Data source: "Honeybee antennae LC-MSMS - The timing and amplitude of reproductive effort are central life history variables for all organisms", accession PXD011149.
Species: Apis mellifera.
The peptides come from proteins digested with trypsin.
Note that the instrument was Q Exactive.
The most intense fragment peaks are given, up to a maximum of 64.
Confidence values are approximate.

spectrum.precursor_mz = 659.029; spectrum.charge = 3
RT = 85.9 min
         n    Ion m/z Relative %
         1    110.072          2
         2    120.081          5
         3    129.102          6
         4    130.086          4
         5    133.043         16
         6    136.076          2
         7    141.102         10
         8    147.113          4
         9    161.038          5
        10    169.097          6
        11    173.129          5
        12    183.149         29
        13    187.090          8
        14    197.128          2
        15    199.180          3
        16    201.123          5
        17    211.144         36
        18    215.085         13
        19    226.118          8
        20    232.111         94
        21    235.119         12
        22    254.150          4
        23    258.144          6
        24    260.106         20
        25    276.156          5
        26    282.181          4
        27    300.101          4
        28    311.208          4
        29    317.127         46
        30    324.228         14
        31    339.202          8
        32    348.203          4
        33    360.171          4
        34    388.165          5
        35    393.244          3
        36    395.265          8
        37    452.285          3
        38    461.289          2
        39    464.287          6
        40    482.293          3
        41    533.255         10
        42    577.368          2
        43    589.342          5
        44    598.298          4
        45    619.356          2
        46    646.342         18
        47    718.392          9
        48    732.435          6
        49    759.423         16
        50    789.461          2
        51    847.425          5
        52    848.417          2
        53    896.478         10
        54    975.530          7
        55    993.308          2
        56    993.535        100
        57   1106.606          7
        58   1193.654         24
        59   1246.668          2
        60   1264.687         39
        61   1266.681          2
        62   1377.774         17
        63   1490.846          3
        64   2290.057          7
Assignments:
- imm(H), 110.072
- y1-H2O, 129.102
- y1-NH3, 130.086
- a1, 133.043
- internal AP-CO, 141.102
- y1, 147.113
- internal AP, 169.097
- internal SL-CO, 173.129
- internal PL-CO, 183.149
- internal SL, 201.123
- internal PL, 211.144
- internal GAP, 226.118
- a2, 232.111
- internal PH, 235.119
- y2-H2O, 258.144
- b2, 260.106
- y2, 276.156
- internal APL, 282.181
- b3, 317.127
- internal PLI, 324.228
- internal GAPL, 339.202
- internal LPH, 348.203
- a4, 360.171
- b4, 388.165
- internal APLI, 395.265
- internal LPHL, 461.289
- y5, 533.255
- internal PHLLGA, 589.342
- b6, 598.298
- y6, 646.342
- y7, 759.423
- y8, 896.478
- y9-H2O, 975.530
- y9, 993.535
- y10, 1106.606
- y11, 1193.654
- y12-H2O, 1246.668
- y12, 1264.687
- y13, 1377.774
- y14, 1490.846
Peptide candidates:
- C(+57.02)VGAPLIASLPHLLGAEEK, 99%
Modified residues: carbamidomethylation on C1
Monoisotopic mass: 1974.0608 Da
Intensity explained: 86%
Precursor neutral mass: 1974.065 Da
Order not fixed by the main ion series: C1-V2, G15-E17